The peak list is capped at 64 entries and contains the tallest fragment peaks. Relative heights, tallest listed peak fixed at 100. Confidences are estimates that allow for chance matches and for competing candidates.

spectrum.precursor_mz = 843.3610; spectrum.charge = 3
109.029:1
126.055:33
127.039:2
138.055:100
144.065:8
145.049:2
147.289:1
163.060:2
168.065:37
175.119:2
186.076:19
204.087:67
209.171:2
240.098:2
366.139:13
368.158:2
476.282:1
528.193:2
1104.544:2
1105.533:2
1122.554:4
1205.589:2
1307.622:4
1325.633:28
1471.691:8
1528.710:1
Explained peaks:
  175.12 y1
  476.28 y4
  240.10 b2-H2O
  368.16 b3-H2O
  138.06 ox HexNAc fragment
  144.07 ox HexNAc fragment
  168.07 ox HexNAc-2H2O
  186.08 ox HexNAc-H2O
  204.09 ox HexNAc
  366.14 ox HexHexNAc
  528.19 ox Hex2HexNAc
  1122.55 Y0
  1325.63 Y1
  1471.69 Y1+Fuc
  1528.71 Y2
Assignment: EQQFN(+1403.51)STIR via the M+2 peak - 90%
Modified residues: an N-glycan of composition HexNAc3Hex4Fuc1 on N5
Share of listed intensity explained: 85%
Measured neutral mass: 2527.061 Da (M+2 peak)

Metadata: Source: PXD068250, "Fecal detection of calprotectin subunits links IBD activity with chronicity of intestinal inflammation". The sample is from Homo sapiens. Digestion protease: trypsin. The fragmentation method was HCD, and the measurements were made on Orbitrap Eclipse.